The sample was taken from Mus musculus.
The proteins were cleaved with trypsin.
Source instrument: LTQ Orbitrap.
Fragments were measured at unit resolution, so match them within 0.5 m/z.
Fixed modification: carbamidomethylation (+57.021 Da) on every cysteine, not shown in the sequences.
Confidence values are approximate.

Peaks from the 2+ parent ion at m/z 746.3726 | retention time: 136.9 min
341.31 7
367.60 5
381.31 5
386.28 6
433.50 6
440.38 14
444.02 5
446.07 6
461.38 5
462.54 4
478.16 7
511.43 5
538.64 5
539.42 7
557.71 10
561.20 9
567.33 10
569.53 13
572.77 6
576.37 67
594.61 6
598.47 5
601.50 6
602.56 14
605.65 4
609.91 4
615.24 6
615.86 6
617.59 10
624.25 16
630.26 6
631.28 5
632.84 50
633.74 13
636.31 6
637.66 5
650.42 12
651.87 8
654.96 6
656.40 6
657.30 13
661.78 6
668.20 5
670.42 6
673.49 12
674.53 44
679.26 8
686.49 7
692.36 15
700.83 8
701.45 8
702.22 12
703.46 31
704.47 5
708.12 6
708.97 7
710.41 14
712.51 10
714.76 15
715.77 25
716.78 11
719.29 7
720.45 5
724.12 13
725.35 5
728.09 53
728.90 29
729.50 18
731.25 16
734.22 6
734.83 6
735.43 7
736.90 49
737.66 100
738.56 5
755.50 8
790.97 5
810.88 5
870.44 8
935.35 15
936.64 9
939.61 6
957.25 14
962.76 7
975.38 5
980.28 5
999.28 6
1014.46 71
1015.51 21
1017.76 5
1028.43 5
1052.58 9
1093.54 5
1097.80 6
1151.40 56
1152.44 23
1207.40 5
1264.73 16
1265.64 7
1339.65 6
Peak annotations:
- b3, 341.31
- y4, 440.38
- b4-NH3, 461.38
- b4, 478.16
- y5, 569.53
- y11++, 576.37
- y12++, 632.84
- y6-H2O, 650.42
- b7-H2O, 719.29
- parent-H2O++, 737.66
- y7, 755.50
- y8, 870.44
- y9, 957.25
- y10, 1014.46
- y10 isotope, 1015.51
- b10, 1052.58
- y11, 1151.40
- y11 isotope, 1152.44
- y12, 1264.73
- y12 isotope, 1265.64
- b13, 1339.65
Peptide: NIIHGSDSVESAEK(+6), 0.99
Calculated monoisotopic mass: 1490.7308 Da | Share of listed intensity explained: 40% | Bond coverage: 9 of 13 | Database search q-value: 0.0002 | Order not shown by the fragments: N1-I2, S8-V9, S11-E13